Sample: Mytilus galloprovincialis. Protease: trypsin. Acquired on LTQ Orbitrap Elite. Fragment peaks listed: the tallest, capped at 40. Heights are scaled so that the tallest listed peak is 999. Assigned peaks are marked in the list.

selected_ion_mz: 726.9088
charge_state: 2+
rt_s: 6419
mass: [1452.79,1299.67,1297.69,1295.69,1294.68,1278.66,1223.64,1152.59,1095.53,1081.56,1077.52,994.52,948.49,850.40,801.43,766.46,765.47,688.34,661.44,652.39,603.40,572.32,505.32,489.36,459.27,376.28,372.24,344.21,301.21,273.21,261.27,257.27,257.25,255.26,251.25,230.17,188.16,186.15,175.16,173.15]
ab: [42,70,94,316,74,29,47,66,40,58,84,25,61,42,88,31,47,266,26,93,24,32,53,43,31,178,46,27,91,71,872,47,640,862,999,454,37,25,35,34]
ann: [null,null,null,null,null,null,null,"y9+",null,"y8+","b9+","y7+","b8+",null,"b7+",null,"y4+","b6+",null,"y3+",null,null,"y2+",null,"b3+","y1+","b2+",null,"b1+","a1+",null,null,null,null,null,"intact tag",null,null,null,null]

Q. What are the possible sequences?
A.
1. (tmt)-AASGGDIFEK(tmt) (near certain)

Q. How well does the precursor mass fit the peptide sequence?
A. Expected m/z 726.9086; deviation +0.3 ppm.

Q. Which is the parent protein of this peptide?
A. Uncharacterized protein (MGAL_10B063162, A0A8B6H3J0), residues 1099 to 1108; it is shared, with other genes numbering 1.

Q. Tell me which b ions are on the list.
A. b1, b2, b3, b6, b7, b8 and b9.